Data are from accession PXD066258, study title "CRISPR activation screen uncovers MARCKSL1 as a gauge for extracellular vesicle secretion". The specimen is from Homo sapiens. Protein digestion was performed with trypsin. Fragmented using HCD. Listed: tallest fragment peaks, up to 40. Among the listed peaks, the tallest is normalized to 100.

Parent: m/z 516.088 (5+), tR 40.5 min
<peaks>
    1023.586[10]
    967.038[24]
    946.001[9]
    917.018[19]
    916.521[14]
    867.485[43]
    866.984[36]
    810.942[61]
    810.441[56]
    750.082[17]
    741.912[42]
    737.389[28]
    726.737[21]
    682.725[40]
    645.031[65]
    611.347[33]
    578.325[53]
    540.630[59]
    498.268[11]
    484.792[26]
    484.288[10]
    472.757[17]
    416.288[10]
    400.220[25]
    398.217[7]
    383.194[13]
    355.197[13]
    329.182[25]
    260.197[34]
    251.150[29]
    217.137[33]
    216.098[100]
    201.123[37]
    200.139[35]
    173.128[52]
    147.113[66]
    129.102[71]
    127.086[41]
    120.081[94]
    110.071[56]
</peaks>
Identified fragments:
  147.113 y1
  260.197 y2
  416.288 y4
  741.912 y12^2+
  810.441 y13^2+
  540.630 y13^3+
  866.984 y14^2+
  578.325 y14^3+
  916.521 y15^2+
  611.347 y15^3+
  967.038 y16^2+
  645.031 y16^3+
  1023.586 y17^2+
  682.725 y17^3+
  750.082 y19^3+
  216.098 b2
  329.182 b3
  400.220 b4
  810.942 b14^2+
  129.102 y1-H2O
  383.194 b4-NH3
  173.128 int. TV-CO
  201.123 int. TV
  251.150 int. LH
  110.071 imm H
  120.081 imm F
  867.485 y14^2+ 13C
  917.018 y15^2+ 13C
Proposed peptide: TNIAMLTVLHEIRQHFQQGVIK, 99%
PTMs: none
Protein match: Activating signal cointegrator 1 complex subunit 3 (ASCC3, Q8N3C0)
Taxon: Homo sapiens
Neutral mass: 2575.404 Da
Residues whose order the peaks leave open: T1-N2, E11-Q14, H15-Q18, G19-V20